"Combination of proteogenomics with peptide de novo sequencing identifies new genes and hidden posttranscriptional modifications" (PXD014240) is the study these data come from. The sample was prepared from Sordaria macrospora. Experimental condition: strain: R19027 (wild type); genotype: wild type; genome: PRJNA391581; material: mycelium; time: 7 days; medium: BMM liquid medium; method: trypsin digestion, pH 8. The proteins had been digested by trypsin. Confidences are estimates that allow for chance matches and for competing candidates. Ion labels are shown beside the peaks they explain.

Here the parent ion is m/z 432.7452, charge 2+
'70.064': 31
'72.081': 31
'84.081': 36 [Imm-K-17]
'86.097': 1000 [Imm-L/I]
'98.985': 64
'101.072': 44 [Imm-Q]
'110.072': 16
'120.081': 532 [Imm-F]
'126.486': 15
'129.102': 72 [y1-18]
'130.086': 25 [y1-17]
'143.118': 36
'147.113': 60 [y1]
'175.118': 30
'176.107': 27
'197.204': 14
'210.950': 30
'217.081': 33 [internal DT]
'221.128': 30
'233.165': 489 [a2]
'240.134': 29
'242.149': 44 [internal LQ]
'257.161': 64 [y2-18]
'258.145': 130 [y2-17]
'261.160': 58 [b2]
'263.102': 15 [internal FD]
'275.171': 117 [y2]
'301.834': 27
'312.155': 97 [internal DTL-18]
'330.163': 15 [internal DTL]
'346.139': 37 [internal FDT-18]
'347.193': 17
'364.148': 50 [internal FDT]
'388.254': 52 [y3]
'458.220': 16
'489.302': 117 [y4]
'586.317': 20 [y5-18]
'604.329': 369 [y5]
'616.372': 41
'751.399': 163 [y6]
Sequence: LFDTLQK
Match probability: 0.99
Lower-ranked matches: none
Mass error: +0.7 ppm; Explained intensity: 89%; Bonds covered: 6 of 6; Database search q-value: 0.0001; Protein match: Ribosome quality control complex subunit 2 (SMACR_01600, A0A8S8ZWV0); Protein positions: 243-249; Protein's organism: Sordaria macrospora